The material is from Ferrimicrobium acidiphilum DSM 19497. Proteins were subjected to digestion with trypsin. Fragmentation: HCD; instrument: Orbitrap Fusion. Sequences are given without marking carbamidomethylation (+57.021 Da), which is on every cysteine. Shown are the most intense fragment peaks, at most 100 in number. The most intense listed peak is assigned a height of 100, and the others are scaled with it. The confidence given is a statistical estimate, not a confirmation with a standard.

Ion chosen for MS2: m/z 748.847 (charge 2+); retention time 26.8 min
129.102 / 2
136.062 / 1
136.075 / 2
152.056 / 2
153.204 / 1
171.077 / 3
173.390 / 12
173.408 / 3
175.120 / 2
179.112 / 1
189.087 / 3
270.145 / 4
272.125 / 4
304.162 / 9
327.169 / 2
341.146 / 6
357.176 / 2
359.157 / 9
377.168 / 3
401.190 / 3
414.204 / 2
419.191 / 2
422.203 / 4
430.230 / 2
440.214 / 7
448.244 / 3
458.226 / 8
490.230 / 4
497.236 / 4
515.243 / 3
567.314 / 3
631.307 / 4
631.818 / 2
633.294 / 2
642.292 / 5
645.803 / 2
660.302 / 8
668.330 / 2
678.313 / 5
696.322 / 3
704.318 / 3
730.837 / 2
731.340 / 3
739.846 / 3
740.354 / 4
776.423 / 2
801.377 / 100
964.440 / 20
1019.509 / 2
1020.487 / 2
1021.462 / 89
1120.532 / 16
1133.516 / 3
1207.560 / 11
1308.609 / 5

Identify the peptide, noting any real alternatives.
TSTSVGYPGEVDER
Match probability: 99%

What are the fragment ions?
y7 801.377, y9 1021.462, y8 964.440, y10 1120.532, y11 1207.560, y2 304.162, b4-H2O 359.157, b5-H2O 458.226, y12 1308.609, b7-H2O 678.313, b3-H2O 272.125, precursor-H2O(2+) isotope 740.354, b7 696.322, precursor-H2O(2+) 739.846, y6 704.318, b2 189.087, y7(2+) 401.190, b2-H2O 171.077, b6-H2O 515.243, b4 377.168, y12-H2O(2+) 645.803, a7 668.330, y3 419.191, y1 175.120, Y immonium 136.075

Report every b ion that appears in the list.
b2, b4 and b7.

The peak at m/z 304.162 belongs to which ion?
m/z 304.162 is labelled y2, which refers to the last 2 residues (ER), charge 1+.